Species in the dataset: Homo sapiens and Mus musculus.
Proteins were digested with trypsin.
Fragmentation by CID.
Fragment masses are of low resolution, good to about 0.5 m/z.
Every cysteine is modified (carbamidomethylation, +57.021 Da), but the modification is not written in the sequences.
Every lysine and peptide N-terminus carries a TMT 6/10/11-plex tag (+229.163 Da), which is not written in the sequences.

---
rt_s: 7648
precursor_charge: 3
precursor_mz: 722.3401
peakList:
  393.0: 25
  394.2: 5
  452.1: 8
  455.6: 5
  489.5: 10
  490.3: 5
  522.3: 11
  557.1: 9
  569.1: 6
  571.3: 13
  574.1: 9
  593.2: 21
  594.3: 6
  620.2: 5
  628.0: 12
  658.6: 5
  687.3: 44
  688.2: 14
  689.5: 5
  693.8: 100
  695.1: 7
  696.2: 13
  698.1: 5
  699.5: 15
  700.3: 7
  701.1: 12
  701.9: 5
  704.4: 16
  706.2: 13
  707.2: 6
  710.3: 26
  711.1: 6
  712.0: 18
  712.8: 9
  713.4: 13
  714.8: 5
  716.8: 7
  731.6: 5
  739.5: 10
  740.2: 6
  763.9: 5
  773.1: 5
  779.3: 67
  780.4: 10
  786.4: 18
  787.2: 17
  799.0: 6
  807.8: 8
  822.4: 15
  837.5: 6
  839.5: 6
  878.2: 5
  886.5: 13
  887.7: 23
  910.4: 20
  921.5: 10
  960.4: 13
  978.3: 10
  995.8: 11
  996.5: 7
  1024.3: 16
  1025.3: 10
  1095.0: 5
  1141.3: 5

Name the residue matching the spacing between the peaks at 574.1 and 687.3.
The match is leucine or isoleucine (L/I): gap 113.2, residue mass 113.1.

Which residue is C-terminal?
Arginine (R).

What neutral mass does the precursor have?
2163.998 Da, obtained as 3 × (m/z − 1.00728).

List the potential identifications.
#1 ACLISM[Oxidation]GYNMGEAEFAR (confidence 99%)

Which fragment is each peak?
b10(2+) = 693.8 | y7 = 779.3 | b4 = 687.3 | y3 = 393.0 | y5 = 593.2 | y8 = 910.4 | y9 = 1024.3 | b13(2+) = 822.4 | b4 isotope = 688.2 | y12(2+) = 696.2 | b11-H2O(2+) = 713.4 | b8(2+) = 571.3 | b7-H2O or b15(2+) = 960.4 | b16(2+) = 995.8 | y4 = 522.3 | y7 isotope = 780.4 | b6 = 921.5 | b7 = 978.3 | y9 isotope = 1025.3 | b3 = 574.1 | y8(2+) = 455.6 | y3 isotope = 394.2

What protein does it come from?
Isoform 2 of Alpha-actinin-1 (ACTN1, P12814-2, Homo sapiens), residues 773 to 789; it is shared, with other genes numbering 3.